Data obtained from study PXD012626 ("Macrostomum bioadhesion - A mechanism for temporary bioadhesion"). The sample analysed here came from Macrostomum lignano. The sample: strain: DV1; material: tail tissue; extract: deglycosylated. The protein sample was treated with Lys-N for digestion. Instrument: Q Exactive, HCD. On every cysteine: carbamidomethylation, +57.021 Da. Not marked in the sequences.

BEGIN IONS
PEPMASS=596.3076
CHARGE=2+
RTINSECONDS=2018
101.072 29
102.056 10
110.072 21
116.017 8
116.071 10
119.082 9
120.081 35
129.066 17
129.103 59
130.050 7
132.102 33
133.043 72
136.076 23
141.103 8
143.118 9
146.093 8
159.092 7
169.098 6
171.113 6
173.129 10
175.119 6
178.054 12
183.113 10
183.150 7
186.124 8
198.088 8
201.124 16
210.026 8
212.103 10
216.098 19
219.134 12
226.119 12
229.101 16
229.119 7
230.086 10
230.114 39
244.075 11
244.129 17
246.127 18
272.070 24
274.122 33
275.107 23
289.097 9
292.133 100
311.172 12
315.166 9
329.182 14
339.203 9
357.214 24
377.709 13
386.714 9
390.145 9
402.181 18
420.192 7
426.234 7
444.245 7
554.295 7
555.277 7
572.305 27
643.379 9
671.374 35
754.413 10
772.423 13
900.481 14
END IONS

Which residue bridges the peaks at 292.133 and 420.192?
That is a gap of 128.059, so it matches glutamine (Q) (residue mass 128.059).

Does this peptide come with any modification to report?
Modifications to report: none.

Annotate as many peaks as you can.
132.102 [y1 +L], 292.133 [y2 +C], 420.192 [y3 +Q], 244.129 [b2 +KD], 357.214 [b3 +I], 444.245 [b4 +S], 572.305 [b5 +Q], 671.374 [b6 +V], 772.423 [b7 +T], 386.714 [b7^2], 900.481 [b8 +Q], 274.122 [y2-H2O], 402.181 [y3-H2O], 226.119 [b2-H2O], 339.203 [b3-H2O], 426.234 [b4-H2O], 554.295 [b5-H2O], 555.277 [b5-NH3], 754.413 [b7-H2O], 377.709 [b7-H2O^2], 643.379 [a6], 311.172 [int. ISQ-H2O], 315.166 [int. SQV], 329.182 [int. ISQ], 390.145 [int. TQC], 101.072 [imm(Q)], 133.043 [imm(C(cam))]

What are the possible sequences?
{"KDISQVTQCL": 0.99}

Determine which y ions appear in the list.
y1, y2 and y3.

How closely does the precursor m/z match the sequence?
Compared with the calculated m/z (596.3055), the error amounts to +3.5 ppm.

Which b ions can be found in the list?
b2, b3, b4, b5, b6, b7 and b8.

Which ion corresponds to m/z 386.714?
m/z 386.714 is labelled b7^2, which refers to the first 7 residues (KDISQVT), charge 2+.